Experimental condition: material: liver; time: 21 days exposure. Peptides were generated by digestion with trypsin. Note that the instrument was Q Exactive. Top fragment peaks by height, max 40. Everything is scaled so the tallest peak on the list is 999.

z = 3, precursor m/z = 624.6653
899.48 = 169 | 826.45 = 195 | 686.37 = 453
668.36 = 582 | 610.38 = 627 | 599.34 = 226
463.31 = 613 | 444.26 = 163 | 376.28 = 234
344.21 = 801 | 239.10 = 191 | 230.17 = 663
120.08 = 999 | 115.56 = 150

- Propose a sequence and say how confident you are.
  [TMT6plex]-NPGTSVNFSEFSK[TMT6plex]
Estimated confidence: 99%

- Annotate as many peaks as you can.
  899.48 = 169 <b7> | 826.45 = 195 <y5> | 686.37 = 453 <b5>
668.36 = 582 <b5-H2O> | 610.38 = 627 <y3> | 599.34 = 226 <b4>
463.31 = 613 <y2> | 444.26 = 163 <unassigned> | 376.28 = 234 <y1>
344.21 = 801 <b1> | 239.10 = 191 <unassigned> | 230.17 = 663 <cleaved tag>
120.08 = 999 <immonium F> | 115.56 = 150 <unassigned>